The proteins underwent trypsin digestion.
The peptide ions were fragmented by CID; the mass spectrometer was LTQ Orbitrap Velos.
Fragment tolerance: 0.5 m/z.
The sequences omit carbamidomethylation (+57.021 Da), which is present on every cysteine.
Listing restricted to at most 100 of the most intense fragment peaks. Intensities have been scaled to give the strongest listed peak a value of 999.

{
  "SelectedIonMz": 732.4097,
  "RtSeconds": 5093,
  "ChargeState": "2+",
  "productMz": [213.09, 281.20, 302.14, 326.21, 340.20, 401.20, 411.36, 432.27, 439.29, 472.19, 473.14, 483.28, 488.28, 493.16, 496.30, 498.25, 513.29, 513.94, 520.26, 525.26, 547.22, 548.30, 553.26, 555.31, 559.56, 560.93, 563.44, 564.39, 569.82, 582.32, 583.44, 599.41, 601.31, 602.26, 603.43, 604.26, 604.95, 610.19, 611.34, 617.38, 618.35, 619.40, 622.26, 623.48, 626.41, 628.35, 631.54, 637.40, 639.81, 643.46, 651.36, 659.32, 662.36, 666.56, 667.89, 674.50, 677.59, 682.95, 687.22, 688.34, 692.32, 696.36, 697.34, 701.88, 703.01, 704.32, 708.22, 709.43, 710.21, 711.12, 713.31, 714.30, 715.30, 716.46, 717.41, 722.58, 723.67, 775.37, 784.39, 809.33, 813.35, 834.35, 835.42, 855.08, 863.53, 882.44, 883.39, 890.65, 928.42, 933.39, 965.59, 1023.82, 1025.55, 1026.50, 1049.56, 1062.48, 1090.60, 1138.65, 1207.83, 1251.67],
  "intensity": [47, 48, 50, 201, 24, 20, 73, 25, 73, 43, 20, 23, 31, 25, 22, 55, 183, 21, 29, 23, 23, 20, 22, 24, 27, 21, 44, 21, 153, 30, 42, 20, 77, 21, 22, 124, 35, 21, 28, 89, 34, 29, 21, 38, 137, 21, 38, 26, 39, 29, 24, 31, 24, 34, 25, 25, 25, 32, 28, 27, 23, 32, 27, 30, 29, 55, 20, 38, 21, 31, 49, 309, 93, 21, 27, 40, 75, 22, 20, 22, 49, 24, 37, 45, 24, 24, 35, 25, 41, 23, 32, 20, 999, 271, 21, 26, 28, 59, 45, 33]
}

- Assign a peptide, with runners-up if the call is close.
  VLLLPDVLECHR
Certainty: 0.99

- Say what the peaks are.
  1025.55	y8
714.30	y5
1026.50	y8 isotope
326.21	b3
513.29	y8(2+)
569.82	y9(2+)
626.41	y10(2+)
715.30	y5 isotope
617.38	y10-18(2+)
601.31	y4
439.29	b4
411.36	a4
813.35	y6
213.09	b2
472.19	y3
928.42	y7
1251.67	y10
863.53	b8
651.36	b6
602.26	y4 isotope